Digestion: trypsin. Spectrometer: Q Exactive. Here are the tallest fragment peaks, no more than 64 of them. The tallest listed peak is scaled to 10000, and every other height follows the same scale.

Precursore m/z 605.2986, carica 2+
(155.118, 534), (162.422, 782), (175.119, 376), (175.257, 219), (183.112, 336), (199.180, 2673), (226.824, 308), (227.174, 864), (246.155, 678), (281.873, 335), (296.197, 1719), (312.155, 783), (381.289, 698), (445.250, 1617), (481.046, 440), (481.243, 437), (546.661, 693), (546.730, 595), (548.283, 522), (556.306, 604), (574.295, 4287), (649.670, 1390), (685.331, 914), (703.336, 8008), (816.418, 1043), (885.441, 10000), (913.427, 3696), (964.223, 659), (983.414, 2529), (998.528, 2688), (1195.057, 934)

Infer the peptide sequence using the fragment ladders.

The 2+ precursor at m/z 605.2986 corresponds to a neutral mass of 1208.583 Da.

y series from the C-terminal end, starting value H2O + H+ (19.018):
y1 175.119: +156.101 = R
y2 246.155: +71.036 = A
y4 445.250: +199.095 = a gap consistent with A + Q
y5 574.295: +129.045 = E
y6 703.336: +129.041 = E
y7 816.418: +113.082 = L/I
y8 983.414: +166.996 = S(+79.97)
End of the y ladder to MH+: 226.18 = a mass that would fit L/I + L/I

The steps fix (226.18 Da)S[+79.9663]LEE(199.095 Da)AR, where a mass stands for residues that they leave open. L = Leu or Ile.

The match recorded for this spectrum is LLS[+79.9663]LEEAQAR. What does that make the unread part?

LL accounts for the 226.18 gap (calc. 226.168).
AQ accounts for the 199.095 gap (calc. 199.096).
Total: 1208.580 Da calculated, 1208.583 Da from the precursor.

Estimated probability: 99%
Fragment assignments:
- 175.119: y1
- 246.155: y2
- 445.250: y4
- 574.295: y5
- 703.336: y6
- 816.418: y7
- 983.414: y8
- 227.174: b2
- 685.331: y6-H2O
- 885.441: y8-H3PO4
- 998.528: y9-H3PO4
- 296.197: b3-H3PO4
- 199.180: a2
- 556.306: precursor-H3PO4++